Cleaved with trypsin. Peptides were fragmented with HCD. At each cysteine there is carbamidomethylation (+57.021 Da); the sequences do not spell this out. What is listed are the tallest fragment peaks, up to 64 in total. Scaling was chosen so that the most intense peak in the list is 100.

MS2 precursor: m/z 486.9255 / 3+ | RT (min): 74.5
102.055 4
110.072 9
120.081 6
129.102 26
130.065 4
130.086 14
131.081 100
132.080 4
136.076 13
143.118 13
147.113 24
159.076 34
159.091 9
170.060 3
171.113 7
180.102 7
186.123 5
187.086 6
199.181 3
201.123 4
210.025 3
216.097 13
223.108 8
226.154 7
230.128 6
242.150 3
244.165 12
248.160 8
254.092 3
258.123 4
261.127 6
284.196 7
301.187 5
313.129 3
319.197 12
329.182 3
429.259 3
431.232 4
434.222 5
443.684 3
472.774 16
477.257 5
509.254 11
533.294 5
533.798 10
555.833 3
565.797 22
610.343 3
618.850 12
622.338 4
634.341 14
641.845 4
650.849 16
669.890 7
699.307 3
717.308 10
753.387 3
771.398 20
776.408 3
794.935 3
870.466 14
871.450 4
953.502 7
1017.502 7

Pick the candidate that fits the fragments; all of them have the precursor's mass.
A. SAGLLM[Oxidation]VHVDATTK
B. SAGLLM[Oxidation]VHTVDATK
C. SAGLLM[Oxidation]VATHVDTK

B, peptide SAGLLM[Oxidation]VHTVDATK.

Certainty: secure, 99%
Peak identities: 131.081 is a2; 159.076 is b2; 129.102 is y1-18; 147.113 is y1; 565.797 is y10^2; 771.398 is y7; 650.849 is y12^2; 870.466 is y8; 634.341 is y6; 130.086 is y1-17; 216.097 is b3; 143.118 is internal GL-28; 319.197 is y3; 618.850 is y12-64^2; 509.254 is y9^2; 533.798 is y10-64^2; 110.072 is H immonium; 248.160 is y2; 284.196 is internal GLL; 953.502 is y9-64; 171.113 is internal GL; 1017.502 is y9; 261.127 is internal LM[Oxidation]; 533.294 is y5; 477.257 is y9-64^2; 301.187 is y3-18; 434.222 is y4; 622.338 is y11^2; 431.232 is internal GLLM[Oxidation]; 641.845 is y12-18^2; 201.123 is internal TV; 329.182 is b4; 242.150 is internal AGL; 753.387 is y7-18